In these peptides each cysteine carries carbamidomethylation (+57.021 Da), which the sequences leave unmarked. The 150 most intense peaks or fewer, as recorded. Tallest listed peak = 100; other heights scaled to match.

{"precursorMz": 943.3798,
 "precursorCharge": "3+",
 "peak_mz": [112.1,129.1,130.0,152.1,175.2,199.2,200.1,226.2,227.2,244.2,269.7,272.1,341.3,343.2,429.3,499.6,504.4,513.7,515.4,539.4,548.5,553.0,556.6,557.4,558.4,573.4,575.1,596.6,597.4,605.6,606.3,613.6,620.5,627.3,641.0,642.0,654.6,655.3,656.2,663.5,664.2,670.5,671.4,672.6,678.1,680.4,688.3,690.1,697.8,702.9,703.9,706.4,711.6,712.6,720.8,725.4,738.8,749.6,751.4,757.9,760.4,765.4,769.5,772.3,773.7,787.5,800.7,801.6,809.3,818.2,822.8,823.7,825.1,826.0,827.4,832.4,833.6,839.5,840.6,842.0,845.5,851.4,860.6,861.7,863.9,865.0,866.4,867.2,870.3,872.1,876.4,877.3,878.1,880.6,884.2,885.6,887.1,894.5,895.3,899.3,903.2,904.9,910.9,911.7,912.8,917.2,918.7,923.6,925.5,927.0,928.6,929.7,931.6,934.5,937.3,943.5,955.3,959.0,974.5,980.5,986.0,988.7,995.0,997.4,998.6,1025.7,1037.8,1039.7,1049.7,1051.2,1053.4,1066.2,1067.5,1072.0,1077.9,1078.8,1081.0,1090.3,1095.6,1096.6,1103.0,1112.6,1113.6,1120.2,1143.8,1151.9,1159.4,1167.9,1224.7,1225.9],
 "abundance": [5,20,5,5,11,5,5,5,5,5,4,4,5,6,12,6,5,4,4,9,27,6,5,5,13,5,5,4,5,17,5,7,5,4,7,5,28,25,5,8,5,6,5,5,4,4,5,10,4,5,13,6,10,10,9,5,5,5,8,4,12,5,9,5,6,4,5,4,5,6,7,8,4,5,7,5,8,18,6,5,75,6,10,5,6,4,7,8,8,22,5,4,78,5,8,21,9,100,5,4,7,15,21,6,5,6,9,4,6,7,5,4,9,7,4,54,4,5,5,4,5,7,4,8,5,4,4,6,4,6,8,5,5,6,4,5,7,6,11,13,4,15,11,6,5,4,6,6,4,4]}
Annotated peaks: 175.2 (y(1)+ +R) | 772.3 (b(6)+) | 244.2 (y(2)-H3PO4+) | 341.3 (y(3)-H3PO4+) | 870.3 (b(7)-NH3+) | 878.1 (b(15)-H3PO4++) | 910.9 (p-H3PO4+++)
Ranking:
- YDIQAT(ph)DNEPVEM(ox)LHS(ph)GTLVPS(ph)R: 0.60
- YDIQAT(ph)DNEPVEM(ox)LHS(ph)GT(ph)LVPSR: 0.25
Protein match: 1,25-dihydroxyvitamin D(3) 24-hydroxylase, mitochondrial (CYP24A1, Q07973); Location: 483-505; Species: Homo sapiens; Measured neutral mass: 2827.118 Da

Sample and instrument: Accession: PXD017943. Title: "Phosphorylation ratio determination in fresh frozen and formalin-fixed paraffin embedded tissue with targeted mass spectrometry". Sample species: Homo sapiens. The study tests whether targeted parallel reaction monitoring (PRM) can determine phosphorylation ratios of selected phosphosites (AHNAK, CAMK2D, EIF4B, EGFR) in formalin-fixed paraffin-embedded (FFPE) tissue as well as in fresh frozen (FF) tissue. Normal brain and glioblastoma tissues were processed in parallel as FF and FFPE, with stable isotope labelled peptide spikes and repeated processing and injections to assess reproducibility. Sample details: material: formalin-fixed paraffin-embedded brain tissue; clinical group: glioblastoma multiforme. The instrument in this experiment was Orbitrap Fusion Lumos. MS2 resolution: low (0.5 m/z tolerance).